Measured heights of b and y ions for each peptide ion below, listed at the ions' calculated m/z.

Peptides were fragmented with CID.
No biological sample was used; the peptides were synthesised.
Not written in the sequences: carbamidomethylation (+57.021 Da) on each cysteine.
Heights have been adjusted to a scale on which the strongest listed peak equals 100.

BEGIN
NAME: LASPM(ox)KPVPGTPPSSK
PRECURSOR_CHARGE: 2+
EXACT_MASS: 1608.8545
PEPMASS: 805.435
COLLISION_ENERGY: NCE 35
272.160|1 [b3]
321.177|2 [y3]
369.213|3 [b4]
418.230|5 [y4]
497.773|13 [b10^2+]
515.282|78 [y5]
516.249|17 [b5]
547.814|4 [y11^2+]
548.297|5 [b11^2+]
616.330|5 [y6]
621.332|5 [y12^2+]
644.344|6 [b6]
645.350|4 [b13^2+]
669.858|84 [y13^2+]
673.352|4 [y7]
688.866|2 [b14^2+]
713.374|46 [y14^2+]
732.382|3 [b15^2+]
741.396|9 [b7]
748.893|11 [y15^2+]
770.404|100 [y8]
840.465|27 [b8]
869.473|3 [y9]
966.525|72 [y10]
994.539|5 [b10]
1094.620|11 [y11]
1095.587|54 [b11]
1192.639|3 [b12]
1241.656|3 [y12]
1338.709|5 [y13]
1376.724|1 [b14]
1463.756|3 [b15]
END

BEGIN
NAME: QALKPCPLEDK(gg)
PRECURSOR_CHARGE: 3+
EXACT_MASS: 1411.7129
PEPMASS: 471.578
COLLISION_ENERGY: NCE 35
200.103|7 [b2]
253.116|2 [y3^2+]
261.156|54 [y1]
313.187|4 [b3]
349.686|3 [b6^2+]
358.185|30 [y5^2+]
376.183|41 [y2]
398.213|1 [b7^2+]
438.200|2 [y6^2+]
441.282|4 [b4]
454.755|11 [b8^2+]
486.726|100 [y7^2+]
505.225|21 [y3]
519.276|5 [b9^2+]
538.335|1 [b5]
550.774|20 [y8^2+]
576.790|27 [b10^2+]
607.316|19 [y9^2+]
618.309|4 [y4]
642.834|4 [y10^2+]
698.365|32 [b6]
715.362|12 [y5]
795.418|1 [b7]
972.445|1 [y7]
END

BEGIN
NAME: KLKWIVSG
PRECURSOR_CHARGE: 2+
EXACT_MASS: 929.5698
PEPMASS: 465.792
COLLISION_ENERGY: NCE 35
163.071|51 [y2]
242.186|10 [b2]
262.140|14 [y3]
335.226|2 [b5^2+]
370.281|100 [b3]
375.224|6 [y4]
384.760|53 [b6^2+]
401.745|18 [y7^2+]
428.276|29 [b7^2+]
556.361|8 [b4]
561.303|10 [y5]
669.445|29 [b5]
689.398|24 [y6]
768.513|100 [b6]
802.482|43 [y7]
END

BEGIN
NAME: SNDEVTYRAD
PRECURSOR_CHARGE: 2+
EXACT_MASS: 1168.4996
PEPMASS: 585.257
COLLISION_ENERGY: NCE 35
202.082|45 [b2]
205.082|10 [y2]
313.151|1 [y5^2+]
317.109|9 [b3]
361.183|32 [y3]
427.206|5 [y7^2+]
446.152|20 [b4]
483.220|24 [b8^2+]
484.720|7 [y8^2+]
518.738|100 [b9^2+]
524.246|33 [y4]
541.741|10 [y9^2+]
545.220|39 [b5]
625.294|93 [y5]
646.268|13 [b6]
724.362|39 [y6]
809.331|10 [b7]
853.405|15 [y7]
965.432|39 [b8]
968.432|21 [y8]
1036.469|4 [b9]
END

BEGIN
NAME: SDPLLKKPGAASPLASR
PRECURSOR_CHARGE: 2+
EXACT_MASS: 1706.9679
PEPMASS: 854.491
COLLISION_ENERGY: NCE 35
413.203|3 [b4]
526.287|10 [b5]
527.804|1 [y11^2+]
543.325|1 [y5]
591.851|2 [y12^2+]
630.357|1 [y6]
648.393|2 [y13^2+]
701.394|1 [y7]
753.462|100 [y15^2+]
782.477|8 [b7]
829.453|2 [y9]
926.505|57 [y10]
1054.600|18 [y11]
1182.695|6 [y12]
END

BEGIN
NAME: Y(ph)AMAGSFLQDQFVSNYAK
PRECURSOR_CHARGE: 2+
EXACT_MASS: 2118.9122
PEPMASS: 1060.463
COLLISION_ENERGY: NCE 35
315.074|9 [b2]
381.213|8 [y3]
446.115|18 [b3]
495.256|17 [y4]
517.152|28 [b4]
536.259|2 [y9^2+]
574.173|17 [b5]
582.288|93 [y5]
600.288|14 [y10^2+]
656.830|4 [y11^2+]
661.205|12 [b6]
681.357|44 [y6]
730.364|13 [y12^2+]
773.880|27 [y13^2+]
802.391|6 [y14^2+]
808.274|22 [b7]
828.425|51 [y7]
837.910|45 [y15^2+]
903.430|92 [y16^2+]
921.358|33 [b8]
938.949|28 [y17^2+]
956.484|45 [y8]
1049.416|18 [b9]
1071.510|59 [y9]
1164.443|28 [b10]
1199.569|100 [y10]
1292.502|24 [b11]
1312.653|78 [y11]
1439.570|26 [b12]
1459.722|50 [y12]
1538.639|60 [b13]
1546.754|27 [y13]
1603.775|64 [y14]
1625.671|12 [b14]
1674.812|22 [y15]
1739.714|8 [b15]
1902.777|10 [b16]
1973.814|10 [b17]
END

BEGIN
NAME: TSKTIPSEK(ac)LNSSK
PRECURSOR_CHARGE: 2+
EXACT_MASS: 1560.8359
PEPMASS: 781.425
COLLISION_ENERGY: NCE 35
317.182|2 [b3]
418.230|5 [b4]
435.220|1 [y4]
531.314|17 [b5]
548.304|1 [y5]
687.385|11 [y12^2+]
718.409|3 [y6]
730.901|2 [y13^2+]
844.441|1 [b8]
934.484|2 [y8]
1014.547|3 [b9]
1031.537|100 [y9]
1127.631|2 [b10]
1144.621|10 [y10]
1245.668|12 [y11]
END

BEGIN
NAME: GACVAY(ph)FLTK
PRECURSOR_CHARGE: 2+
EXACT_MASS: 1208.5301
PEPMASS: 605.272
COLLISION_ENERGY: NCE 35
248.160|17 [y2]
289.096|32 [b3]
361.245|5 [y3]
388.165|18 [b4]
459.202|23 [b5]
508.313|16 [y4]
541.243|99 [y8^2+]
576.762|11 [y9^2+]
702.232|12 [b6]
751.343|46 [y5]
822.380|100 [y6]
849.300|5 [b7]
921.448|55 [y7]
962.384|39 [b8]
1063.432|16 [b9]
1081.479|2 [y8]
END